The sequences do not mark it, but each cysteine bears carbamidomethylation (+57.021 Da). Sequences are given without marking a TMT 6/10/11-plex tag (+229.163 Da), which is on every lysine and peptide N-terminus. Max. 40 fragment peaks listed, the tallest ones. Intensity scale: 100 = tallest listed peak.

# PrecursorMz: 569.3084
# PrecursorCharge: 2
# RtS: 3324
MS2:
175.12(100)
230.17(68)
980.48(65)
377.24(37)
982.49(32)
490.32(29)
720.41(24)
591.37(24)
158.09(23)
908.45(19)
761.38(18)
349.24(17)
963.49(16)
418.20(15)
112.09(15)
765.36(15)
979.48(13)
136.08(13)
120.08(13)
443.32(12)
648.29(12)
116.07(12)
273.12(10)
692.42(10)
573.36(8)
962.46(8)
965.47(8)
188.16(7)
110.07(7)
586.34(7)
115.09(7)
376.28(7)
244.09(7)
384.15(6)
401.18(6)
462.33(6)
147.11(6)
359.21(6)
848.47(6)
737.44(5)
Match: FLTEQDR, 0.99
Modifications: only the fixed ones; Formula: C47[13C]4H81N12[15N]O16; Theoretical neutral mass: 1136.6029 Da; Protein: SCL-interrupting locus protein (STIL, Q15468); Precursor neutral mass: 1136.602 Da
Labelled peaks: 112.09 R-NH3 immonium | 120.08 F immonium | 158.09 y1-NH3 | 175.12 y1 | 230.17 intact tag | 244.09 int. QD | 273.12 y2-NH3 | 349.24 a1 | 377.24 b1 | 401.18 y3-NH3 | 418.20 y3 | 462.33 a2 | 490.32 b2 | 573.36 b3-H2O | 591.37 b3 | 648.29 y5 | 692.42 a4 | 720.41 b4 | 761.38 y6 | 848.47 b5 | 963.49 b6

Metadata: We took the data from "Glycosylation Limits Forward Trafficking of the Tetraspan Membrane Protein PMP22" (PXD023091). The sample was taken from Homo sapiens. Sample conditions: strain: HEK293; material: cell lysate; treatment: anti-myc co-immunoprecipitation (PMP22 bait); extract: anti-myc immunoprecipitate; method: TMT 6-plex, MudPIT LC-MS/MS. Digested with trypsin. MS/MS fragmentation: HCD.